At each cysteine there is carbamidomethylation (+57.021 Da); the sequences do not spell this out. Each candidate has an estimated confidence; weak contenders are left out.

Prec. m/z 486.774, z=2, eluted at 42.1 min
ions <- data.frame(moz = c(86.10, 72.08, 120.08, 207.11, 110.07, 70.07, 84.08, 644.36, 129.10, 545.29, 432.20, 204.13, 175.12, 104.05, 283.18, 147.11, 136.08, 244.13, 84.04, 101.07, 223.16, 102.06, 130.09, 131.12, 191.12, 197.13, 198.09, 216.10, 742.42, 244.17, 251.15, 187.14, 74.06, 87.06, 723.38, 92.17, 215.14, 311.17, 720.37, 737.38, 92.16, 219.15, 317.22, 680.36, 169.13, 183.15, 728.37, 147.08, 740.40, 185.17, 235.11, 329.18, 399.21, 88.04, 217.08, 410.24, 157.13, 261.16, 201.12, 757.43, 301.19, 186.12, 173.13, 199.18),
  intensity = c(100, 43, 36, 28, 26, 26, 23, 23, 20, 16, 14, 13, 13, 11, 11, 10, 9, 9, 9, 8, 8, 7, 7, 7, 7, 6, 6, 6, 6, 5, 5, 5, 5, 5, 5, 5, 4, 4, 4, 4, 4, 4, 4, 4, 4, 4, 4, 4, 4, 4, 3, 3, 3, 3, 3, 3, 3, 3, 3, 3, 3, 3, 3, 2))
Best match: GGTIVLPCR (99%)
Calculated mass: 971.5222 Da
Share of listed intensity explained: 45%
Backbone bonds with an ion: 5 of 8
Source protein: Hyaluronan and proteoglycan link protein 4 (Hapln4, Q80WM4)
Organism: Mus musculus
Matched peaks: 70.07 [imm. P]; 72.08 [imm. V]; 74.06 [imm. T]; 86.10 [imm. L/I]; 87.06 [a2]; 175.12 [y1]; 187.14 [TI-CO internal]; 197.13 [TI-H2O internal]; 198.09 [b3-H2O]; 215.14 [TI internal]; 216.10 [b3]; 301.19 [a4]; 311.17 [b4-H2O]; 329.18 [b4]; 410.24 [b5-H2O]; 432.20 [y3]; 545.29 [y4]; 644.36 [y5]; 757.43 [y6]

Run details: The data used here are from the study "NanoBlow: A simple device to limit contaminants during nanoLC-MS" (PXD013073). Taxon: Mus musculus. Experimental condition: material: brain tryptic digest; dose: 100 ng peptide injected. The peptides come from proteins digested with trypsin. MS/MS on Q Exactive, fragmentation by HCD.